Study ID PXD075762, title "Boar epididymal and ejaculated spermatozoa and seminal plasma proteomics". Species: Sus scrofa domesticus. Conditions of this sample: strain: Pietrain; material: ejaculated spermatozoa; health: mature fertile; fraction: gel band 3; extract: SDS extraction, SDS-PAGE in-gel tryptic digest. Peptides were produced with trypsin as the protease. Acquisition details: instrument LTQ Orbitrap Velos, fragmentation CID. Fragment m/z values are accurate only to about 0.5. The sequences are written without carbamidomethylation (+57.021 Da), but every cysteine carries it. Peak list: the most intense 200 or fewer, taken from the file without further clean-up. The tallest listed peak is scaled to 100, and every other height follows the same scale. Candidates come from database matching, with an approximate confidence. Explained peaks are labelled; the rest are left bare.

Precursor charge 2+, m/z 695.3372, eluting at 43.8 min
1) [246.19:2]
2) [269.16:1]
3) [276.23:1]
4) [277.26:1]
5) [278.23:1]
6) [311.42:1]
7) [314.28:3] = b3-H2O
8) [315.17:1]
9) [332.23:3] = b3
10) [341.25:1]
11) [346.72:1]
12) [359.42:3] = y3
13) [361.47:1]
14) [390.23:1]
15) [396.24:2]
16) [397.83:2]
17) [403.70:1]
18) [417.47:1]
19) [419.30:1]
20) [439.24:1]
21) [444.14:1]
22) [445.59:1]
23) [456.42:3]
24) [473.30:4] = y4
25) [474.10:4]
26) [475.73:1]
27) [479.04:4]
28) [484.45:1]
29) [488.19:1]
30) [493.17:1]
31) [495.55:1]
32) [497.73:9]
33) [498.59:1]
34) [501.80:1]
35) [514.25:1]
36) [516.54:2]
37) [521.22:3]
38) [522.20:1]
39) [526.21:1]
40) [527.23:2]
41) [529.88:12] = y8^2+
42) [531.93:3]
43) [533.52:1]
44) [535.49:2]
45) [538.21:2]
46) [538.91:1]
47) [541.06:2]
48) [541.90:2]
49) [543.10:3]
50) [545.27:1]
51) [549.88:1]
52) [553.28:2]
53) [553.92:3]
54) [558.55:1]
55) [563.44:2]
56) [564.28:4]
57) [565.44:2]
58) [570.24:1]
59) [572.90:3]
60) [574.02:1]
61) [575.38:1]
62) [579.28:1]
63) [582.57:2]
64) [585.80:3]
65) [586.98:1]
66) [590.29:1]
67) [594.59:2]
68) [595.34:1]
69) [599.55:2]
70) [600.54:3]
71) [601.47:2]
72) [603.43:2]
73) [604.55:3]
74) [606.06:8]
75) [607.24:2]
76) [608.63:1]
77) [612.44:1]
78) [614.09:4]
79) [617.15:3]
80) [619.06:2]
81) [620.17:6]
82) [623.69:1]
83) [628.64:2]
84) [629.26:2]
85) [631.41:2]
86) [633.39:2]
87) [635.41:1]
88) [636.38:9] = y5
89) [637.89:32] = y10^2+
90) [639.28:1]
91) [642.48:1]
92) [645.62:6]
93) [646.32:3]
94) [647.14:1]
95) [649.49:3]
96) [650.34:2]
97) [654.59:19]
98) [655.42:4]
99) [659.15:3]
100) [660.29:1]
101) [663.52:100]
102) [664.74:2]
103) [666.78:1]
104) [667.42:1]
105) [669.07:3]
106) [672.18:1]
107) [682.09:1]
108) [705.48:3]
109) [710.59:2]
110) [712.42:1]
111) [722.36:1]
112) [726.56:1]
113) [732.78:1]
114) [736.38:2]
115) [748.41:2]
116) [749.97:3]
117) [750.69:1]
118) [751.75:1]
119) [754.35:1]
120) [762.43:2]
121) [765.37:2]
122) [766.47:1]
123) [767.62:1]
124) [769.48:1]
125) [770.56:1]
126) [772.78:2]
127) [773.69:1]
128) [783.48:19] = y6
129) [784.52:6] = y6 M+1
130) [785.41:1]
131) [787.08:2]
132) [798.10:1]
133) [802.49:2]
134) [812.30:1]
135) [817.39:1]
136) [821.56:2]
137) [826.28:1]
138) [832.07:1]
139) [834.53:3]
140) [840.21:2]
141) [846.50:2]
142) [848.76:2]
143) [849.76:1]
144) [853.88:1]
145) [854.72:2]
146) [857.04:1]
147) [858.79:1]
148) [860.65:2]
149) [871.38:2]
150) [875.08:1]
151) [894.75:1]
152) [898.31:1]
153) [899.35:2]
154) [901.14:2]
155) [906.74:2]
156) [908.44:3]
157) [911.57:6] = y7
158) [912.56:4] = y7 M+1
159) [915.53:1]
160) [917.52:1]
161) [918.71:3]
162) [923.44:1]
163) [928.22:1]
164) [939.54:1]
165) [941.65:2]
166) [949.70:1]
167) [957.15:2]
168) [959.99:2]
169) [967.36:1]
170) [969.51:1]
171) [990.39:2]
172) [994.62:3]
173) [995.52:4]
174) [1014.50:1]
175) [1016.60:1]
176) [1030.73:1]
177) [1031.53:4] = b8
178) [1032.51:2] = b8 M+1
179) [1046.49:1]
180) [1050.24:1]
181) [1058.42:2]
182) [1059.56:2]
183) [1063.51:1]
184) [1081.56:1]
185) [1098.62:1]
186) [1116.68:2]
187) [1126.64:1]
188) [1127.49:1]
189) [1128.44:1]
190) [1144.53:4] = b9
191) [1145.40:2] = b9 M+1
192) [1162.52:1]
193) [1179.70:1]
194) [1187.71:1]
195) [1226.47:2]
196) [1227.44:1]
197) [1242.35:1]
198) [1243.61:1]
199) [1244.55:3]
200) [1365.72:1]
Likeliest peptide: DSEM[Oxidation]KFYNLVK
How sure: high, 99%
Modified residues: oxidation on M4
Chemical formula: C62H96N14O20S
Theoretical neutral mass: 1388.6646 Da
Matched intensity: 20%
Neutral mass: 1388.660 Da
Stretches of unproven order: S2-E3, V10-K11